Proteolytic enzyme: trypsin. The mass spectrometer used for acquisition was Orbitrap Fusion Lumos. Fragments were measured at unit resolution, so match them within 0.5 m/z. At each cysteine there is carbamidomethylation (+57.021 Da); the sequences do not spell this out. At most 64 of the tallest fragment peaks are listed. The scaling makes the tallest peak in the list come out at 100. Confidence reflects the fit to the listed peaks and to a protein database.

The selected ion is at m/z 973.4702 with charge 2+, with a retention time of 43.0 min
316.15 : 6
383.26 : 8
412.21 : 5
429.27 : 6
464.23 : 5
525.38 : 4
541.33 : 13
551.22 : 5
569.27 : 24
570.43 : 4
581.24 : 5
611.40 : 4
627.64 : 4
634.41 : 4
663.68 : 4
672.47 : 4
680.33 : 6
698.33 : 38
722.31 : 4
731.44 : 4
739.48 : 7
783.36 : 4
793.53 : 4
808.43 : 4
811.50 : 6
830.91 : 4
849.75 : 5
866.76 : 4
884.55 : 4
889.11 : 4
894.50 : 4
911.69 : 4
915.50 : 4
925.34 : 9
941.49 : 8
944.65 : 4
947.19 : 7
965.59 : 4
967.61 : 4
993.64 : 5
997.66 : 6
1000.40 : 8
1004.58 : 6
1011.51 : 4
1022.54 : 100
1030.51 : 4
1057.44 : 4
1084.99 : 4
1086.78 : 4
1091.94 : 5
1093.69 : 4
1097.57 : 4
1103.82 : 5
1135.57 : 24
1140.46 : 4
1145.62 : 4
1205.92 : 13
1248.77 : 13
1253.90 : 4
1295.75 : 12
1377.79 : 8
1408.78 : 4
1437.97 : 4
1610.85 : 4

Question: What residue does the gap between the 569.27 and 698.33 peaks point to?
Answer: The residue mass of glutamate (E) is 129.04, which matches the gap of 129.06.

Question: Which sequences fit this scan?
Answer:
* [Gln->pyro-Glu]-QGVDWELLPGEGAFYGPK (confidence 0.99)

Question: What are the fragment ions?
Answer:
ion	m/z
b4	383.26
y4	464.23
a5	541.33
b5-H2O	551.22
b5	569.27
b5 M+1	570.43
y5	611.40
b6-H2O	680.33
b6	698.33
y7	739.48
a7	783.36
b7-H2O	793.53
b7	811.50
y9	925.34
a9	993.64
y10	1022.54
y11	1135.57
y12	1248.77
y13	1377.79